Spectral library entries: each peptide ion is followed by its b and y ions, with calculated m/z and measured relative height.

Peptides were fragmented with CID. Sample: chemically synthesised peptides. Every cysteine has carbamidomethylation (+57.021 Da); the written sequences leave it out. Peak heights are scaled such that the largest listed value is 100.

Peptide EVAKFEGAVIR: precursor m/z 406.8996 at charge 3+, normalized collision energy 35
144.61 1 y2++
175.12 9 y1+
194.14 12 y3++
229.66 6 y4++
258.17 23 y5++
288.16 59 b5++
288.20 59 y2+
300.16 1 b3+
322.69 4 y6++
381.20 1 b7++
387.27 54 y3+
396.22 100 y7++
428.25 1 b4+
458.31 9 y4+
460.27 24 y8++
466.25 17 b9++
495.79 29 y9++
515.33 34 y5+
522.79 2 b10++
545.32 2 y10++
575.32 1 b5+
644.37 1 y6+
704.36 1 b6+
791.44 1 y7+
832.42 1 b8+
919.54 1 y8+

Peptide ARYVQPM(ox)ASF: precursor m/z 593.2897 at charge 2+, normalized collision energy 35
166.09 1 y1+
228.15 1 b2+
253.12 8 y2+
324.16 2 y3+
358.20 1 b6++
391.21 1 b3+
431.72 2 b7++
467.23 10 b8++
471.19 1 y4+
490.28 14 b4+
510.75 53 b9++
568.24 90 y5+
618.34 100 b5+
696.30 10 y6+
715.39 1 b6+
795.37 1 y7+
862.42 7 b7+
933.46 16 b8+
958.43 2 y8+
1020.49 3 b9+

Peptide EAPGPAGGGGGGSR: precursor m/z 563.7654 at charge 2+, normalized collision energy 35
175.12 1 y1+
201.09 1 b2+
262.15 1 y2+
274.13 1 y7++
298.14 1 b3+
319.17 1 y3+
338.16 1 y9++
355.16 1 b4+
376.19 1 y4+
386.69 2 y10++
415.20 1 y11++
433.22 1 y5+
452.21 1 b5+
463.73 100 y12++
490.24 2 y6+
499.24 2 y13++
523.25 1 b6+
547.26 3 y7+
580.27 1 b7+
604.28 4 y8+
637.29 1 b8+
675.32 1 y9+
694.32 1 b9+
751.34 1 b10+
772.37 2 y10+
808.36 1 b11+
829.39 1 y11+
865.38 1 b12+
926.44 2 y12+
952.41 1 b13+
997.48 1 y13+

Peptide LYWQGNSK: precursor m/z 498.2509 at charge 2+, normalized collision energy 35
147.11 1 y1+
203.11 1 y4++
234.14 1 y2+
267.14 1 y5++
277.15 25 b2+
348.19 1 y3+
360.18 12 y6++
405.21 15 y4+
441.71 4 y7++
463.23 6 b3+
533.27 12 y5+
591.29 5 b4+
648.31 1 b5+
719.35 100 y6+
762.36 1 b6+
849.39 1 b7+
882.41 5 y7+

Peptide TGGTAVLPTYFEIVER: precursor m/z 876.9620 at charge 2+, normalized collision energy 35
304.16 1 y2+
317.15 1 b4+
388.18 2 b5+
403.23 1 y3+
487.25 8 b6+
516.31 1 y4+
577.30 1 y9++
600.34 12 b7+
633.84 1 y10++
645.36 1 y5+
683.37 1 y11++
697.39 1 b8+
718.89 1 y12++
769.42 1 y13++
792.43 3 y6+
798.44 1 b9+
826.44 1 y15++
955.49 2 y7+
961.50 1 b10+
1056.54 2 y8+
1108.57 1 b11+
1153.59 100 y9+
1237.61 1 b12+
1266.67 45 y10+
1350.69 1 b13+
1365.74 10 y11+
1436.78 3 y12+
1449.76 1 b14+
1537.83 1 y13+
1578.81 1 b15+
1594.85 1 y14+
1651.87 1 y15+